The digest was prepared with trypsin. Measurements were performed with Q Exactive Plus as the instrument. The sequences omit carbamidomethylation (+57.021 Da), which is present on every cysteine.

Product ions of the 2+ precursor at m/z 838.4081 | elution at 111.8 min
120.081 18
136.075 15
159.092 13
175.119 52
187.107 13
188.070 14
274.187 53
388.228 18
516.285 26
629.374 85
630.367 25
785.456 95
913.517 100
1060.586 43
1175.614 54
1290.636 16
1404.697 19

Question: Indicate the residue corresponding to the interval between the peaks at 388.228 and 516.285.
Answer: The difference is 128.057, which corresponds to glutamine (Q), residue mass 128.059.

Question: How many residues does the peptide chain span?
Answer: 15 amino acid residues.

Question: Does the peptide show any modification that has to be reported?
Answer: Yes, the following: deamidation on N6.

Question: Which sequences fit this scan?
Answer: GDVNDN[+0.9840]FQGVLQNVR 99%

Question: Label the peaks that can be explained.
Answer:
imm F 120.081
y1 175.119
y2 274.187
y3 388.228
y4 516.285
y5 629.374
y7 785.456
y8 913.517
y9 1060.586
y10 1175.614
y11 1290.636
y12 1404.697

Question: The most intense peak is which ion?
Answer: Assignment for m/z 913.517: y8, i.e. the last 8 residues (QGVLQNVR), charge 1+.